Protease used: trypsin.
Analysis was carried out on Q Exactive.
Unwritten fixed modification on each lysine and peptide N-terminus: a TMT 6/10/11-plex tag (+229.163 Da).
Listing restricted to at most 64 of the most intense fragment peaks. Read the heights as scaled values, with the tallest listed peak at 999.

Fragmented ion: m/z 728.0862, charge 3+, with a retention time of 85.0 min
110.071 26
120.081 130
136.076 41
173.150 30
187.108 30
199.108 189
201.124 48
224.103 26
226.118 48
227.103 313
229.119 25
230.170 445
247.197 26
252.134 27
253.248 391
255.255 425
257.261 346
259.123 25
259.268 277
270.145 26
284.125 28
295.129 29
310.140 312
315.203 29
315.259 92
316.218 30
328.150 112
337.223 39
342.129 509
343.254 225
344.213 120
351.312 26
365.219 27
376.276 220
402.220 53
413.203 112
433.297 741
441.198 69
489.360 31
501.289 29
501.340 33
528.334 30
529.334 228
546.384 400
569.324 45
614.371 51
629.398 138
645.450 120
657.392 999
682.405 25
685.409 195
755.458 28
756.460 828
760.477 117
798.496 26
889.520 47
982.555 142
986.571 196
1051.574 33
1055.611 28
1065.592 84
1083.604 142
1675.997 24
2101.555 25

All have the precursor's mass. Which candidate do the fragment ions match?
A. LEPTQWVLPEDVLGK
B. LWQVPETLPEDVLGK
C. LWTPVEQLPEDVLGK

Pick B, LWQVPETLPEDVLGK. Totals of matched b and y ions: 9 for A, 13 for B and 11 for C.

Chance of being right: 99%
Assigned peaks: int(PE-CO) (199.108), int(PE) (227.103), tag ion (230.170), int(PET-H2O) (310.140), a1 (315.259), int(PET) (328.150), int(PED) (342.129), b1 (343.254), y1 (376.276), y2 (433.297), int(PEDV) (441.198), a2 (501.340), b2 (529.334), y3 (546.384), a3 (629.398), y4 (645.450), b3 (657.392), b4 (756.460), y5 (760.477), y6 (889.520), b6 (982.555), y7 (986.571), a7 (1055.611), b7-H2O (1065.592), b7 (1083.604)